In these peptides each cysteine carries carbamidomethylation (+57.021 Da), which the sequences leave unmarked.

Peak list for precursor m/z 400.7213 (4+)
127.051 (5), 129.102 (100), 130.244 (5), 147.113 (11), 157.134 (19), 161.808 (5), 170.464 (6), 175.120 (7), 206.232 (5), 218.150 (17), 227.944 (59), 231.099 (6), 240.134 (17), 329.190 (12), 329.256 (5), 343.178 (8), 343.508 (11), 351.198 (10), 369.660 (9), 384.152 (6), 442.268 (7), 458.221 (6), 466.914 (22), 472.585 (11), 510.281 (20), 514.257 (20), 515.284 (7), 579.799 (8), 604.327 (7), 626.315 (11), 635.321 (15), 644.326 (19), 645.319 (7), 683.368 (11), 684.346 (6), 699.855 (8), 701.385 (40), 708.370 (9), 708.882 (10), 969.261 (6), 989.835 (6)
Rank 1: ALKEEAEKPEKEAK 0.99
Formula: C69H118N18O25
Theoretical neutral mass: 1598.8516 Da
Precursor mass error: +2.8 ppm
Intensity explained: 55%
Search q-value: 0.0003
Observed mass: 1598.856 Da
Ions assigned: y1 (147.113) | y2 (218.150) | y5 (604.327) | y6 (701.385) | y6 2+ (351.198) | y9 2+ (515.284) | y10 2+ (579.799) | y11 2+ (644.326) | y12 2+ (708.370) | y12 3+ (472.585) | y13 3+ (510.281) | b4 (442.268) | y1-H2O (129.102) | y6-H2O (683.368) | y11-H2O 2+ (635.321) | y12-NH3 2+ (699.855) | a2 (157.134)

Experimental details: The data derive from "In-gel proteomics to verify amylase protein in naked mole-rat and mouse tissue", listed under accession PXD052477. Species in the dataset: Mus musculus and Heterocephalus glaber. The study asks how naked mole-rat hearts handle glycogen under anoxia and whether amylase protein is present in naked mole-rat and mouse organs. Heart, liver and brain homogenates from both species were separated by SDS-PAGE, and bands in the expected amylase size ranges were excised and analysed by proteomics to verify amylase. The sample: extract: in-gel tryptic digest. The digesting enzyme was trypsin. Peptides were fragmented with HCD and the spectra were recorded on Orbitrap Exploris 480.